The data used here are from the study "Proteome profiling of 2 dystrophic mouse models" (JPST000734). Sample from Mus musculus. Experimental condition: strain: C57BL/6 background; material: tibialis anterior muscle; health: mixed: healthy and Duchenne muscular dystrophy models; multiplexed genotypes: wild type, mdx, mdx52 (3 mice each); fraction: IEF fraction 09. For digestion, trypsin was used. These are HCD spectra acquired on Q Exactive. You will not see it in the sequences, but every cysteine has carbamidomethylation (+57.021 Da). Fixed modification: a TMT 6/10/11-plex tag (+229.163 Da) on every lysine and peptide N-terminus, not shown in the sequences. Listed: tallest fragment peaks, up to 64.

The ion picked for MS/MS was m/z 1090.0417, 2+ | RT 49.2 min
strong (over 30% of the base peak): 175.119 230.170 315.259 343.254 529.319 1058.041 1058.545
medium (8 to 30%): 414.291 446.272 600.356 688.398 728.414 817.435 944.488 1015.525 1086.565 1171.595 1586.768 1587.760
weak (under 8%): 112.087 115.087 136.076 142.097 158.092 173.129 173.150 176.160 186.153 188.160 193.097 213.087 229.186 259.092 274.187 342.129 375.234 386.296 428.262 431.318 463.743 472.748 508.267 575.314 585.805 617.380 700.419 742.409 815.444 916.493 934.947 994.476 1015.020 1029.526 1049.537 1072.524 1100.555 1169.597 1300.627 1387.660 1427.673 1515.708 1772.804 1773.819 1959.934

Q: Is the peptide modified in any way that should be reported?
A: Yes, modified as follows: oxidation on M10.

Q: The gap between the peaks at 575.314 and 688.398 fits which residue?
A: That is a gap of 113.084, so it matches leucine or isoleucine (L/I) (residue mass 113.084).

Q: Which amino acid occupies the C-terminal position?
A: Arginine, symbol R.

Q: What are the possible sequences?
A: LADAQSEAAM[Oxidation]EEIEATVR
Est. probability: 0.99
Other contenders: none

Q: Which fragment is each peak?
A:
- 529.319: b3
- 230.170: cleaved tag
- 1058.545: precursor-CH4SO(2+) isotope
- 343.254: b1
- 1058.041: precursor-CH4SO(2+)
- 315.259: a1
- 175.119: y1
- 446.272: y4
- 1015.525: b8
- 414.291: b2
- 728.414: b5
- 944.488: b7
- 600.356: b4
- 1587.760: b13-H2O isotope
- 688.398: y6
- 1086.565: b9
- 1586.768: b13-H2O
- 817.435: y7
- 1171.595: y11-CH4SO
- 815.444: b6
- 700.419: a5
- 1029.526: y9-CH4SO
- 1100.555: y10-CH4SO
- 575.314: y5
- 274.187: y2
- 386.296: a2
- 375.234: y3
- 158.092: y1-NH3
- 259.092: int. EE
- 112.087: R-NH3 immonium
- 1169.597: b10-CH4SO
- 428.262: y4-H2O
- 916.493: a7

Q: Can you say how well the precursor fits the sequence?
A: The theoretical m/z is 1090.0411, which gives an error of +0.5 ppm.